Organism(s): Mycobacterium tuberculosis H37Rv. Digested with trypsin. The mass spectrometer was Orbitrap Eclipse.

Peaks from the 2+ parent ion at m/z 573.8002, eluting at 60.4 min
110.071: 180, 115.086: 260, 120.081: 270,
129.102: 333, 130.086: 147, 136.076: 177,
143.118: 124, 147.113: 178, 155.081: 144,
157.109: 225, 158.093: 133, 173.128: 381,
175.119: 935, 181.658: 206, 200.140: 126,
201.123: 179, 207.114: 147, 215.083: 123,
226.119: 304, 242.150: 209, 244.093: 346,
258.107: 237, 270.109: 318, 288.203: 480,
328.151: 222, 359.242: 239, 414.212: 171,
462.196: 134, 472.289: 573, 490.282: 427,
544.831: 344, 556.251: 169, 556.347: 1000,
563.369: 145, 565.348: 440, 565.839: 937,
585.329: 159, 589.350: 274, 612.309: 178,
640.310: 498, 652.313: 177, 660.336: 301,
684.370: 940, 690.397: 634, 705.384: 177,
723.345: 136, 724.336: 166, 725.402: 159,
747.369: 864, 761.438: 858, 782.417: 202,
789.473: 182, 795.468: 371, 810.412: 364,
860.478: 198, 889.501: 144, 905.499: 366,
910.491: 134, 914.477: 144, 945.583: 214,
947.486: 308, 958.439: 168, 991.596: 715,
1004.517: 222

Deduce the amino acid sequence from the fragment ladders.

Precursor record: m/z 573.8002 | charge 2+ | neutral mass 1145.586 Da.

The y ladder begins at 19.018 (water plus a proton) and is read from the C-terminus:
y1 175.119: +156.101 = R
y2 288.203: +113.084 = L/I
y4 490.282: +202.079 = a gap that may be A + M, or T + T (this step gives no order)
y5 589.350: +99.068 = V
y6 690.397: +101.047 = T
y7 761.438: +71.041 = A
y8 889.501: +128.063 = Q
y9 1004.517: +115.016 = D
Mass difference, last y ion to MH+: 142.08 = maybe A + A

What the steps support is [gap 142.08]DQATV[gap 202.079]LR; they leave the rest open. L stands for leucine or isoleucine, which have the same mass.

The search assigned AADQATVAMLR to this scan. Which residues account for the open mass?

AA accounts for the 142.08 gap (calc. 142.074).
AM accounts for the 202.079 gap (calc. 202.078).
Total: 1145.586 Da calculated, 1145.586 Da from the precursor.

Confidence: confident
Annotation: 175.119 -> y(1); 288.203 -> y(2); 490.282 -> y(4); 589.350 -> y(5); 690.397 -> y(6); 761.438 -> y(7); 889.501 -> y(8); 1004.517 -> y(9); 258.107 -> b(3); 157.109 -> y(1)-18; 158.093 -> y(1)-17; 115.086 -> a(2)